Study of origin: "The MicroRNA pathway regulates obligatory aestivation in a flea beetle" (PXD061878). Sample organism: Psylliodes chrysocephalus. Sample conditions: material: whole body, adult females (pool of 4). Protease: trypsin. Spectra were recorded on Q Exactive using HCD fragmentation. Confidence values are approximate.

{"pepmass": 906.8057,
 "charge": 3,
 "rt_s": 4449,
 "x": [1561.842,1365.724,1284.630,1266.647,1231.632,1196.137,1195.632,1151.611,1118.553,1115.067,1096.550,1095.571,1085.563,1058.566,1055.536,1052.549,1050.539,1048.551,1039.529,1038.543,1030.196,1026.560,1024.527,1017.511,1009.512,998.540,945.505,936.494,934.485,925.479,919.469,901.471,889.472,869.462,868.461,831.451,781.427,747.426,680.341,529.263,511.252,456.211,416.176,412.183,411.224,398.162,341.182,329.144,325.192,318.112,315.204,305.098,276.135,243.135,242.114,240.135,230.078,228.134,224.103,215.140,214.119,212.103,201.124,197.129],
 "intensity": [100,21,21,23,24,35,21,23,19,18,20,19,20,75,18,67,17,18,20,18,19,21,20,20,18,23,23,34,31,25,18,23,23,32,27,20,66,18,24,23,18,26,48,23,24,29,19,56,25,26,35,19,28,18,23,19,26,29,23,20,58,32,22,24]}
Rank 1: VNDSILSVN(deam)DVPVVDVPHAMAVDALK [0.45]; another sequence or form [0.55]
Peak labels: y15 at 1561.84 | y10 at 1052.55 | y15++ at 781.43 | b2 at 214.12 | b3 at 329.14 | b4 at 416.18 | y23++ 13C at 1196.14 | b4-H2O at 398.16 | b9-H2O at 925.48 | internal DVPV at 411.22 | b5 at 529.26 | y11 at 1151.61 | y12 at 1266.65 | y13 at 1365.72 | y23++ at 1195.63 | y21++ at 1095.57 | b5-H2O at 511.25